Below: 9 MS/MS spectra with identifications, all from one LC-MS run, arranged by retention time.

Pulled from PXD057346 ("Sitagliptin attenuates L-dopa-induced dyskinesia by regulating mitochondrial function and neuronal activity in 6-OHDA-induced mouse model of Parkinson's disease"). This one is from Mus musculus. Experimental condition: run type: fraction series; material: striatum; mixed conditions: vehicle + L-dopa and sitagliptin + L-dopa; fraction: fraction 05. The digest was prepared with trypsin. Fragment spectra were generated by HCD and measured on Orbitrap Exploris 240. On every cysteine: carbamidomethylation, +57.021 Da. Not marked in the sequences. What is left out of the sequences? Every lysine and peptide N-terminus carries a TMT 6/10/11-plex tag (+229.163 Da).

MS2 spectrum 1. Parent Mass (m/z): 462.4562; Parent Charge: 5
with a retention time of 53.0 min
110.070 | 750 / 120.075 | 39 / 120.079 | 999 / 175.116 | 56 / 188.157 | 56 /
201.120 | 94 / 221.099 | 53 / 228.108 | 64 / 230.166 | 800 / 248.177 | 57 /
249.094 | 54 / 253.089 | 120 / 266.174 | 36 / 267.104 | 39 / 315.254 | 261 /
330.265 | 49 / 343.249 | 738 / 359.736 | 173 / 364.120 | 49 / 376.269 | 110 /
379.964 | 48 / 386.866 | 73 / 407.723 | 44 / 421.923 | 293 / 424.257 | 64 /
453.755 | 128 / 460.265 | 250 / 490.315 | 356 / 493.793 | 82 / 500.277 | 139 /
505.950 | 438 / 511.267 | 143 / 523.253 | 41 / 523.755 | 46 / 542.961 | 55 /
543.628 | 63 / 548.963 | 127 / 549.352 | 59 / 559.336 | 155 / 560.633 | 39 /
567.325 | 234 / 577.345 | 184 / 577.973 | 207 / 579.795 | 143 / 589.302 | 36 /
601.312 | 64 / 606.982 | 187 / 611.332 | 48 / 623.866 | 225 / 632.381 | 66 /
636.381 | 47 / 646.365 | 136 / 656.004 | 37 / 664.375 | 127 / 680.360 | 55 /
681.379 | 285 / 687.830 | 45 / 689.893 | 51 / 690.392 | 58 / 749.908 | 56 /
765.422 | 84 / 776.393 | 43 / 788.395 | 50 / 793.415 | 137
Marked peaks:
376.269	y1 +K
359.736	y4++ +SVR
424.257	y5++ +E
632.381	y8++ +IFR
421.923	y8+++
689.893	y9++ +D
460.265	y9+++
505.950	y10+++ +H
548.963	y11+++ +E
577.973	y12+++ +S
606.982	y13+++ +S
656.004	y14+++ +F
343.249	b1 +I
490.315	b2 +F
577.345	b3 +S
664.375	b4 +S
793.415	b5 +E
523.253	b7++ +HD
579.795	b8++ +I
493.793	y6-NH3++
567.325	y7-NH3++
623.866	y8-NH3++
681.379	y9-NH3++
749.908	y10-NH3++
559.336	b3-H2O
646.365	b4-H2O
315.254	a1
549.352	a3
636.381	a4
765.422	a5
249.094	EH-H2O internal
253.089	HD internal
267.104	EH internal
110.070	immonium H
120.079	immonium F
230.166	tag ion
523.755	b7++ iso1
690.392	y9++ iso1
Proposed peptides:
1) IFSSEHDIFRESVRK, 99%
Calculated monoisotopic mass: 2307.2741 Da | Error: -12.8 ppm | Share of listed intensity explained: 83% | Protein match: Long-chain specific acyl-CoA dehydrogenase, mitochondrial (Acadl, P51174)

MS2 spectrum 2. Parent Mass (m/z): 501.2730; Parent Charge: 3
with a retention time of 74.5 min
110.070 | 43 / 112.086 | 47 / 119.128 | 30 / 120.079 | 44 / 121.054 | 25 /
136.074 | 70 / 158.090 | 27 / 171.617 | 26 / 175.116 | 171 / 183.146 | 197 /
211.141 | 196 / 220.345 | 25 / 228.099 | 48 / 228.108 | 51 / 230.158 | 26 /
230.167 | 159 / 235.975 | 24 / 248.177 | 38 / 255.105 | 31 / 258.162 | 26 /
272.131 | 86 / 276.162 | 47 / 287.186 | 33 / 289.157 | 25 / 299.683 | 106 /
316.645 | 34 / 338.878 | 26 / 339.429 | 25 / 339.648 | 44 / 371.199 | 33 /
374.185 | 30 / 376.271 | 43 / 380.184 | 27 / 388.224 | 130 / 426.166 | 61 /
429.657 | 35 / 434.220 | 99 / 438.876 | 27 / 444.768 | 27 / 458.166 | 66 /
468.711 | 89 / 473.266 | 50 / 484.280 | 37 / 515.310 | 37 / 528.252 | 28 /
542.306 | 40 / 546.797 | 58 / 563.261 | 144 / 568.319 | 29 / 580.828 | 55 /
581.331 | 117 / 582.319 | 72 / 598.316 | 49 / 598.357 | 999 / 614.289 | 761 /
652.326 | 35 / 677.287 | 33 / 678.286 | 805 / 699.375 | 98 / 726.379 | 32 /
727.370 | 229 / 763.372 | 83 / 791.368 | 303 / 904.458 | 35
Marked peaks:
175.116	y1 +R
289.157	y2 +N
388.224	y3 +V
598.357	y5 +PL
299.683	y5++
287.186	b1 +G
434.220	b2 +M(+15.99)
563.261	b3 +E
678.286	b4 +D
791.368	b5 +L
904.458	b6 +I
158.090	y1-NH3
272.131	y2-NH3
371.199	y3-NH3
484.280	y4-NH3
581.331	y5-NH3
614.289	b4-CH4SO
727.370	b5-CH4SO
763.372	a5
183.146	IP-CO internal
211.141	IP internal
112.086	immonium R-NH3
230.167	tag ion
Proposed peptides:
1) GM(+15.99)EDLIPLVNR, 99%
Calculated monoisotopic mass: 1500.8173 Da | Error: -13.4 ppm | Share of listed intensity explained: 74% | Protein match: Dynamin-1 (Dnm1, P39053)

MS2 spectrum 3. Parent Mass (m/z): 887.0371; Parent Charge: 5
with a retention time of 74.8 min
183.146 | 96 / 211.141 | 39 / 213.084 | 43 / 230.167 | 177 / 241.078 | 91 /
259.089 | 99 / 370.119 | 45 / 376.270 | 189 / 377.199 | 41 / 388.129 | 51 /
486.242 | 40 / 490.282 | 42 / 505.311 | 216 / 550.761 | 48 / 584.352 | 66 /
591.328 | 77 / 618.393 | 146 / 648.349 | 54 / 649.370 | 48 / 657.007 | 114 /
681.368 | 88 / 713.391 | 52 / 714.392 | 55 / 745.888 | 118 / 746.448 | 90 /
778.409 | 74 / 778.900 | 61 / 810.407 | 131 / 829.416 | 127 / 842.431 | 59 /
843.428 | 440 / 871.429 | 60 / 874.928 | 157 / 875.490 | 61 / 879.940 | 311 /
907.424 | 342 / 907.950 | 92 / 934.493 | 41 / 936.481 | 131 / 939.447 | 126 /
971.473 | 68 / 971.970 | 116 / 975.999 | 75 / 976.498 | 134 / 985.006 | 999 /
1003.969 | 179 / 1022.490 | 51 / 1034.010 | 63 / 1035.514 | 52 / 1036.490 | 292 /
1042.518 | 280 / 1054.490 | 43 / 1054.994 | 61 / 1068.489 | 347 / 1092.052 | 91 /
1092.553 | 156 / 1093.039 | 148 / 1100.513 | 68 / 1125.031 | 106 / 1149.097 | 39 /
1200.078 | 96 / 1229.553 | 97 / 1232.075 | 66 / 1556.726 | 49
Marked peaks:
376.270	y1 +K
505.311	y2 +E
618.393	y3 +L
746.448	y4 +Q
875.490	y5 +E
1035.514	y6 +C
778.900	y10++
829.416	y11++ +T
879.940	y12++ +T
936.481	y13++ +L
985.006	y14++ +P
657.007	y14+++
1042.518	y15++ +D
1092.052	y16++ +V
377.199	b1 +M(+15.99)
490.282	b2 +L
591.328	b3 +T
648.349	b4 +G
907.424	b7 +SGD
681.368	b9++ +PK
745.888	b10++ +E
810.407	b11++ +E
874.928	b12++ +E
939.447	b13++ +E
1003.969	b14++ +E
1068.489	b15++ +E
1125.031	b16++ +L
1232.075	b18++ +VD
871.429	y12-NH3++
975.999	y14-H2O++
976.498	y14-NH3++
1034.010	y15-NH3++
584.352	b4-CH4SO
843.428	b7-CH4SO
183.146	PL-CO internal
211.141	PL internal
213.084	DP internal
241.078	EE-H2O internal
259.089	EE internal
370.119	EEE-H2O internal
388.129	EEE internal
713.391	PKEE internal
842.431	PKEEE internal
971.473	PKEEEE internal
230.167	tag ion
1092.553	y16++ iso1
Proposed peptides:
1) M(+15.99)LTGSGDPKEEEEEELVDPLTTVREHCEQLEK, 99%
Calculated monoisotopic mass: 4430.2078 Da | Error: -13.2 ppm | Share of listed intensity explained: 82% | Protein match: Cytochrome b-c1 complex subunit 6, mitochondrial (Uqcrh, P99028)

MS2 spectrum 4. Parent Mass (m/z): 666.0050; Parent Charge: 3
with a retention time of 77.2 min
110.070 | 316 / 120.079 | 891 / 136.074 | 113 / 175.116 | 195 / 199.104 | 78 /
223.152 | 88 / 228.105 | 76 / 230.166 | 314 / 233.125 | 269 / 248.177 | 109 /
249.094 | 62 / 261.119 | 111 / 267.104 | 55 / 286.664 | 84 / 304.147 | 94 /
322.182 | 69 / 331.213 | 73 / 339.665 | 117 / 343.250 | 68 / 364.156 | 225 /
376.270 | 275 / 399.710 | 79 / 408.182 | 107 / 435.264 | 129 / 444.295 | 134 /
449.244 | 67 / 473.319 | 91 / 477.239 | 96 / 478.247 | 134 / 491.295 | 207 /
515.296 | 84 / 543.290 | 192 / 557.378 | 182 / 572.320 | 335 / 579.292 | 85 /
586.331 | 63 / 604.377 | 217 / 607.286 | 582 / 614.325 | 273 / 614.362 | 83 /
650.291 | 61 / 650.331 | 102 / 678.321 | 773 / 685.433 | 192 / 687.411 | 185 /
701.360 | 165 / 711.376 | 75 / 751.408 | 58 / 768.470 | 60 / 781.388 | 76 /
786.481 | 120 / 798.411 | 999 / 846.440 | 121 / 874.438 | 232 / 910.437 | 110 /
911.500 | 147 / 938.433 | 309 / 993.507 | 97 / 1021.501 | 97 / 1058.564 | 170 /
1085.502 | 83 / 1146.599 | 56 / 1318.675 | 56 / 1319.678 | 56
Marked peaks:
175.116	y1 +R
322.182	y2 +F
435.264	y3 +I
572.320	y4 +H
286.664	y4++
701.360	y5 +E
798.411	y6 +P
399.710	y6++
911.500	y7 +L
1058.564	y8 +F
1318.675	y10 +PY
331.213	b1 +T
478.247	b2 +M(+15.99)
607.286	b3 +E
678.321	b4 +A
938.433	b6 +PY
1085.502	b7 +F
781.388	y6-NH3
543.290	b3-CH4SO
614.325	b4-CH4SO
711.376	b5-CH4SO
874.438	b6-CH4SO
1021.501	b7-CH4SO
579.292	a3
650.331	a4
910.437	a6
233.125	PY-CO internal
249.094	EH-H2O internal
261.119	PY internal
267.104	EH internal
364.156	PEH internal
408.182	PYF internal
477.239	LPEH internal
110.070	immonium H
120.079	immonium F
136.074	immonium Y
230.166	tag ion
1319.678	y10 iso1
Proposed peptides:
1) TM(+15.99)EAPYFLPEHIFR, 99%
Calculated monoisotopic mass: 1995.0127 Da | Error: -9.8 ppm | Share of listed intensity explained: 73% | Protein match: Protein EFR3 homolog A (Efr3a, Q8BG67)

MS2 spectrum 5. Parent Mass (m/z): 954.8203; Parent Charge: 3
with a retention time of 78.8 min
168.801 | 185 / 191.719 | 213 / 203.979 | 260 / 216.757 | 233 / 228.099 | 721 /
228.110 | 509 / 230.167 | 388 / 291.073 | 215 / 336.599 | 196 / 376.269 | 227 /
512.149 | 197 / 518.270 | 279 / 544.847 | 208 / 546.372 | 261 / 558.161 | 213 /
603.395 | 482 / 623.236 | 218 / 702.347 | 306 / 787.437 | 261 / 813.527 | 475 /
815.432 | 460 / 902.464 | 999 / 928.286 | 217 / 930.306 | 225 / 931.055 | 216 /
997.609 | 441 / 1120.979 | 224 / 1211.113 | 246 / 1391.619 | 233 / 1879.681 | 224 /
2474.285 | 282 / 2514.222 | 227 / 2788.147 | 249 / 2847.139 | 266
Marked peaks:
376.269	y1 +K
546.372	y3 +GI
603.395	y4 +G
813.527	y6 +PL
997.609	y8 +PS
518.270	b3 +NSS
702.347	b5 +PS
815.432	b6 +I
902.464	b7 +S
787.437	a6
230.167	tag ion
Proposed peptides:
1) NSSPSISPNTSFASDGSPSPLGGIK, 90%
Calculated monoisotopic mass: 2861.4813 Da | Error: -14.7 ppm | Share of listed intensity explained: 43% | Protein match: 5'-3' exoribonuclease 2 (Xrn2, Q9DBR1)

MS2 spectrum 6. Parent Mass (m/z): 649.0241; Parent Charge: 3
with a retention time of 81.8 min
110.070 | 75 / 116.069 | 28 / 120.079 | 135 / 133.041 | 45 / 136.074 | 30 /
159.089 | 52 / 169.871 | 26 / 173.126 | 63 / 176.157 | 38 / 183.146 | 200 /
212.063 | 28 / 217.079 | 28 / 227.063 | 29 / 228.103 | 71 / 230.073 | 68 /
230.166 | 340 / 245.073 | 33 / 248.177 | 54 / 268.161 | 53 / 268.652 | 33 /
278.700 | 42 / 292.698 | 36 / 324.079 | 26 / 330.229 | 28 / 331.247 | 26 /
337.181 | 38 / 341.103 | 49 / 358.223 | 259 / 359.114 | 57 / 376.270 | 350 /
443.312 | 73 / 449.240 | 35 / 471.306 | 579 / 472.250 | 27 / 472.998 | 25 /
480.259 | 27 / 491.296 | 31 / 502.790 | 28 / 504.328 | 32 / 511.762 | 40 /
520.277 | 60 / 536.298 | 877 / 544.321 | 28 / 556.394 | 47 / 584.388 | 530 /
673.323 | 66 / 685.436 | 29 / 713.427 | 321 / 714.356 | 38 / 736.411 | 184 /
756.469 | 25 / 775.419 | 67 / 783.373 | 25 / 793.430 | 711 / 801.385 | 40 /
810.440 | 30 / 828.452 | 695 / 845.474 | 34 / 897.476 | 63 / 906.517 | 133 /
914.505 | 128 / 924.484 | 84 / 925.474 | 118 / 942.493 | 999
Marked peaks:
376.270	y1 +K
536.298	y2 +C
268.652	y2++
736.411	y4 +SL
793.430	y5 +G
906.517	y6 +L
358.223	b1 +Q
471.306	b2 +I
584.388	b3 +I
713.427	b4 +E
828.452	b5 +D
942.493	b6 +N
775.419	y5-H2O
810.440	b5-H2O
924.484	b6-H2O
925.474	b6-NH3
330.229	a1
443.312	a2
556.394	a3
685.436	a4
914.505	a6
217.079	ED-CO internal
227.063	ED-H2O internal
230.073	DN internal
245.073	ED internal
268.161	PLG internal
341.103	EDN-H2O internal
359.114	EDN internal
133.041	immonium C(cam)
230.166	tag ion
Proposed peptides:
1) QIIEDNPLGSLCK, 99%
Calculated monoisotopic mass: 1944.0756 Da | Error: -12.9 ppm | Share of listed intensity explained: 81% | Protein match: 1-phosphatidylinositol 4,5-bisphosphate phosphodiesterase gamma-2 (Plcg2, Q8CIH5)

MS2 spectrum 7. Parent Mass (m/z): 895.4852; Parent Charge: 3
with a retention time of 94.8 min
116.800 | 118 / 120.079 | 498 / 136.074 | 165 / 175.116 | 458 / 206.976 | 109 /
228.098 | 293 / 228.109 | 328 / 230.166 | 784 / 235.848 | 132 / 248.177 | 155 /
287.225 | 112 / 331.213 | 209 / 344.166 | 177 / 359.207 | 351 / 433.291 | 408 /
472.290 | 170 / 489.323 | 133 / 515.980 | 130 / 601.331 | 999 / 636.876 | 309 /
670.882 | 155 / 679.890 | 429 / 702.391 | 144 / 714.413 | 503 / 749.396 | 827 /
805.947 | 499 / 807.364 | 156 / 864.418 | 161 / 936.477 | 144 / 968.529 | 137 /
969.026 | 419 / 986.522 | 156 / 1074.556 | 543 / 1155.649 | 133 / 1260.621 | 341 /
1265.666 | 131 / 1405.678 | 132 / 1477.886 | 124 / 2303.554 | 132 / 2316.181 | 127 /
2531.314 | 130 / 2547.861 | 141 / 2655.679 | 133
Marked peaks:
175.116	y1 +R
749.396	y5
864.418	y6 +D
1074.556	y8 +PL
1260.621	y10 +GE
359.207	b1 +E
472.290	b2 +L
601.331	b3 +E
714.413	b4 +L
805.947	b10++
968.529	b13++ +PLD
344.166	y2-NH3
331.213	a1
120.079	immonium F
230.166	tag ion
Proposed peptides:
1) ELELPQKQGEPLDQFLWR, 90%
Calculated monoisotopic mass: 2683.4739 Da | Error: -14.9 ppm | Share of listed intensity explained: 56% | Protein match: Activity-regulated cytoskeleton-associated protein (Arc, Q9WV31)

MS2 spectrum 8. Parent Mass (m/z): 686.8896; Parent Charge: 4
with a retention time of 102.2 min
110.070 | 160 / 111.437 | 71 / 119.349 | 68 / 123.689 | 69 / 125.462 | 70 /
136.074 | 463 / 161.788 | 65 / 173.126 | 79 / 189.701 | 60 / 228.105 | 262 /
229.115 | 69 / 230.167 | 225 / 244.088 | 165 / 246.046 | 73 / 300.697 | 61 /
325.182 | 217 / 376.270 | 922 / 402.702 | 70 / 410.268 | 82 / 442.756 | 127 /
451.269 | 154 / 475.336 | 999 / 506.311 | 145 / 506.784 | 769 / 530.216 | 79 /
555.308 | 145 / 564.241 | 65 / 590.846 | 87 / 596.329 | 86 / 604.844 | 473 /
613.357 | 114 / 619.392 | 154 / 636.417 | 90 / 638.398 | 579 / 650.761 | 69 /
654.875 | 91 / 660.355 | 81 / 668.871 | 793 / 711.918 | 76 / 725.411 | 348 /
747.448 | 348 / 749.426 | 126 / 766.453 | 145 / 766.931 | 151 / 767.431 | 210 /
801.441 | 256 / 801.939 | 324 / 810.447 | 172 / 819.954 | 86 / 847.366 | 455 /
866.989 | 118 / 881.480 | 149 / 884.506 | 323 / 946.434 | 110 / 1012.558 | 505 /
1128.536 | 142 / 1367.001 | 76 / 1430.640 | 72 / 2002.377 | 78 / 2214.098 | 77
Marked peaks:
376.270	y1 +K
475.336	y2 +V
638.398	y3 +Y
766.453	y4 +Q
881.480	y5 +D
866.989	y13++
506.311	b2 +YL
619.392	b3 +L
747.448	b4 +Q
884.506	b5 +H
442.756	b5++
1012.558	b6 +Q
506.784	b6++
555.308	b7++ +P
604.844	b8++ +V
668.871	b9++ +Q
725.411	b10++ +L
749.426	y4-NH3
596.329	b8-NH3++
660.355	b9-NH3++
766.931	b11-H2O++
810.447	b12-H2O++
229.115	LD internal
244.088	DQ internal
325.182	QPV internal
110.070	immonium H
136.074	immonium Y
230.167	tag ion
767.431	b11-H2O++ iso1
Proposed peptides:
1) YLLQHQPVQLTSLLDQYVK, 99%
Calculated monoisotopic mass: 2743.5678 Da | Error: -14.0 ppm | Share of listed intensity explained: 72% | Protein match: Large ribosomal subunit protein uL10m (Mrpl10, Q3TBW2)

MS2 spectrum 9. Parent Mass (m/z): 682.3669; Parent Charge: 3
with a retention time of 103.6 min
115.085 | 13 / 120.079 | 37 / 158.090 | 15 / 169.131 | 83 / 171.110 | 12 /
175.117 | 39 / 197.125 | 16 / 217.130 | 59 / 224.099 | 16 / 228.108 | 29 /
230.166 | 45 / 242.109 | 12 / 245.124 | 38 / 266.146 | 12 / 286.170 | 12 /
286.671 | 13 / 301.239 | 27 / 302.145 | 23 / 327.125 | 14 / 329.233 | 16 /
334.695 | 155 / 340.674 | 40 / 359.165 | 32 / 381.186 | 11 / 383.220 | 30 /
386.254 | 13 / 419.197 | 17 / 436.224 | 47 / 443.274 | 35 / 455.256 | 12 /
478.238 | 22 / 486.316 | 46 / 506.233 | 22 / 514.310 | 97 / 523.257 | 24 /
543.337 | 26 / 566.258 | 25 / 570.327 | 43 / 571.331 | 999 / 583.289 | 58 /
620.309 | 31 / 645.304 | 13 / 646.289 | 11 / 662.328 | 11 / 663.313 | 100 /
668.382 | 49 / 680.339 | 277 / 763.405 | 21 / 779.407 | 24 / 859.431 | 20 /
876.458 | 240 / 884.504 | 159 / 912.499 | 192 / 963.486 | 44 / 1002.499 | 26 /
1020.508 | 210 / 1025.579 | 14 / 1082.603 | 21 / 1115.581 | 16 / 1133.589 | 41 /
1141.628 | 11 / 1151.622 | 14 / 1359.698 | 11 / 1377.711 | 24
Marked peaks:
175.117	y1 +R
436.224	y4 +GGF
583.289	y5 +F
680.339	y6 +P
340.674	y6++
779.407	y7 +V
876.458	y8 +P
963.486	y9 +S
1020.508	y10 +G
1133.589	y11 +L
1377.711	y13 +PF
329.233	b1 +V
386.254	b2 +G
443.274	b3 +G
514.310	b4 +A
571.331	b5 +G
668.382	b6 +P
912.499	b8 +PF
1025.579	b9 +L
1082.603	b10 +G
158.090	y1-NH3
419.197	y4-NH3
566.258	y5-NH3
663.313	y6-NH3
859.431	y8-NH3
1002.499	y10-H2O
1115.581	y11-H2O
1359.698	y13-H2O
1151.622	b11-H2O
301.239	a1
486.316	a4
543.337	a5
884.504	a8
169.131	PV-CO internal
171.110	LG internal
197.125	PV internal
217.130	PF-CO internal
224.099	GSP-H2O internal
242.109	GSP internal
245.124	PF internal
302.145	PFG internal
359.165	PFGG internal
455.256	PPFL internal
506.233	PFGGF internal
120.079	immonium F
230.166	tag ion
Proposed peptides:
1) VGGAGPPFLGSPVPFGGFR, 99%
Calculated monoisotopic mass: 2044.1097 Da | Error: -15.1 ppm | Share of listed intensity explained: 88% | Protein match: Pygopus 2 (Pygo2, Q80V76)